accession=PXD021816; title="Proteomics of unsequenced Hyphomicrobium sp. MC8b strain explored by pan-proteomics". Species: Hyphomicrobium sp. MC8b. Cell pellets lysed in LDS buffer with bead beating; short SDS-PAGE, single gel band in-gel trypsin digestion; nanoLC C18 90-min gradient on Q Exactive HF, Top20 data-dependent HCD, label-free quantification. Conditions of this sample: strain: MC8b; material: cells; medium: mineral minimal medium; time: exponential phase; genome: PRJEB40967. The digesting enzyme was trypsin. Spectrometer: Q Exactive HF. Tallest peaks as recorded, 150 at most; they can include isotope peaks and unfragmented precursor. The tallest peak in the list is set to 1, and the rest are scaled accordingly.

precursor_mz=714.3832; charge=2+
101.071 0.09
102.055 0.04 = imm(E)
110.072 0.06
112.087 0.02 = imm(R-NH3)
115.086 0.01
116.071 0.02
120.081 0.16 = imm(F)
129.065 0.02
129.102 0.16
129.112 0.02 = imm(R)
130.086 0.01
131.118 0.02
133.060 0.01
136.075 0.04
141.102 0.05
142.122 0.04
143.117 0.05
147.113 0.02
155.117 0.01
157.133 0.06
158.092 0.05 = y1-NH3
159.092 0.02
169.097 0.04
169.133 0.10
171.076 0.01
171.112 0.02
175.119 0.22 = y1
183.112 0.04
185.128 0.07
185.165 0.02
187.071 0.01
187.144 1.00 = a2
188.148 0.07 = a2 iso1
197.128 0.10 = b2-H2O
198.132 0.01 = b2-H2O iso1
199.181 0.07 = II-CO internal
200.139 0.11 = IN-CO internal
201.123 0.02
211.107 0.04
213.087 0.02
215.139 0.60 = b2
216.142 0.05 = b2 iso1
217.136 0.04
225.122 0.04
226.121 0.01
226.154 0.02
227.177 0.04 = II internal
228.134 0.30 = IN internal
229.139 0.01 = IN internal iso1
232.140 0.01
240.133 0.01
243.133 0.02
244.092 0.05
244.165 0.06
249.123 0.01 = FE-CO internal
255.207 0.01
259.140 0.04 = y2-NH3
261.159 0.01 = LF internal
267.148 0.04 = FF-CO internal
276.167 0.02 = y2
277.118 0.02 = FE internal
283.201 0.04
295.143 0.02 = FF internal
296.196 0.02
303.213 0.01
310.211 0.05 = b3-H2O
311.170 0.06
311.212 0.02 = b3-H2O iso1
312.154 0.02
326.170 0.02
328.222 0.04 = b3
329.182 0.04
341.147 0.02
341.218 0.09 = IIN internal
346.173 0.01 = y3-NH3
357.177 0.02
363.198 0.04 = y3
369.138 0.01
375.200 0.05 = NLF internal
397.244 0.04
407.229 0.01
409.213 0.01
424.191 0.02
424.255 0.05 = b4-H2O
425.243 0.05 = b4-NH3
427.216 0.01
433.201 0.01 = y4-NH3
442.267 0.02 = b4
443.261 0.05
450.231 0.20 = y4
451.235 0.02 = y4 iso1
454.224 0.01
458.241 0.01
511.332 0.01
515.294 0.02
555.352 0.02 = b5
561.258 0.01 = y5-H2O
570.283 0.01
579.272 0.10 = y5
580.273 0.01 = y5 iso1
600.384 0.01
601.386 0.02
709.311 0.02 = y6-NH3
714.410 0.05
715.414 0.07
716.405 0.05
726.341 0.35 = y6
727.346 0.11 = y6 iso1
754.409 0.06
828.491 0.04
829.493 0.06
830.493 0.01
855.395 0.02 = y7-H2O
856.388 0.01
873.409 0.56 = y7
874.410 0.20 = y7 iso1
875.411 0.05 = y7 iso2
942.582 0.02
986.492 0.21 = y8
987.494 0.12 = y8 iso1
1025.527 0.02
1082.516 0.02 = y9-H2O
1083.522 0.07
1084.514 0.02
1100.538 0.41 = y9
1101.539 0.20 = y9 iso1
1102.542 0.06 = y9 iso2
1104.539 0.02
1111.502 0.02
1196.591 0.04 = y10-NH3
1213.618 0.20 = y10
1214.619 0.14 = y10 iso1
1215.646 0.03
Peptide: TIINLFFESSTR
Est. probability: 50%
Runners-up: TLINLFFESSTR, 50%
I/L variants: identical fragment masses.